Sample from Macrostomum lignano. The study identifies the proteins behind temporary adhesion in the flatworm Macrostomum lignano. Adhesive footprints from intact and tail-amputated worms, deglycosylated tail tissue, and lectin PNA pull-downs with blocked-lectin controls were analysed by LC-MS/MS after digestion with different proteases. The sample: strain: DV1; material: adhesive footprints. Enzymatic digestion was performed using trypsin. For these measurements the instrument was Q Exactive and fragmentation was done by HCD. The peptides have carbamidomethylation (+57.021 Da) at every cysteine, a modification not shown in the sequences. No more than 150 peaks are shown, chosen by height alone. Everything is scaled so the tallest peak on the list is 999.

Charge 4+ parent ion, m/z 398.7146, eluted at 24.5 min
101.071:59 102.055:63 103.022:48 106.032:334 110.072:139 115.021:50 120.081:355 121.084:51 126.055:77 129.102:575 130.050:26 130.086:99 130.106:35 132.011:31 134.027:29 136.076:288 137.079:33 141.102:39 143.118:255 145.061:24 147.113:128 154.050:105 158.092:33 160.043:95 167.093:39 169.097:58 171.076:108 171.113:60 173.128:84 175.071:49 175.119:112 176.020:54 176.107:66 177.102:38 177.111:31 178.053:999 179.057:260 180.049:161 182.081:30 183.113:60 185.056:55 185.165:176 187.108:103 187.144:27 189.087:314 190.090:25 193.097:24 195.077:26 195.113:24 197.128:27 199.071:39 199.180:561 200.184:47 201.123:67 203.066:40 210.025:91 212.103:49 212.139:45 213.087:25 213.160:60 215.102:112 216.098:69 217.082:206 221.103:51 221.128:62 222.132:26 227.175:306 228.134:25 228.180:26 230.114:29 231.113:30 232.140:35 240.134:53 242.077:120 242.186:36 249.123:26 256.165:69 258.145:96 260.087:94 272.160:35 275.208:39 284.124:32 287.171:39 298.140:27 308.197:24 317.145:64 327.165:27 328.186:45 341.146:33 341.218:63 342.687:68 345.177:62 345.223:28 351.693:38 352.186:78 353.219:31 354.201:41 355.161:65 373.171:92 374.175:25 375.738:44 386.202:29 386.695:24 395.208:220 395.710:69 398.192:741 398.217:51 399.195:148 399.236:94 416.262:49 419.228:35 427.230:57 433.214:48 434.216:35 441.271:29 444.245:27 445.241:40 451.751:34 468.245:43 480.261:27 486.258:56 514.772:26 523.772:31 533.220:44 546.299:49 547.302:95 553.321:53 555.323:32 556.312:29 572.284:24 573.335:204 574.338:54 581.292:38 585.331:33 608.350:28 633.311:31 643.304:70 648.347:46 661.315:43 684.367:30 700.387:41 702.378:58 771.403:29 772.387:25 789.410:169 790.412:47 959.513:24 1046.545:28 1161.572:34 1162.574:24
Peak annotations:
y1 175.119
b2 171.113
b4 433.214
b5 546.299
b6 661.315
b7 789.410
b7^2+ 395.208
b9 959.513
b9^2+ 480.261
b10 1046.545
b10^2+ 523.772
y1-17 158.092
y13-18^2+ 702.378
b6-18 643.304
b7-18 771.403
b7-17 772.387
b7-18^2+ 386.202
b7-17^2+ 386.695
b10-18^2+ 514.772
b12-17^2+ 572.284
a2 143.118
a3 258.145
Imm-E 102.055
Imm-F 120.081
Imm-F iso1 121.084
b7^2+ iso1 395.710
b7 iso1 790.412
Suggested sequence: IGDFLDKGLSGGEKR (45%) or something unlisted (55%)
Neutral mass: 1590.829 Da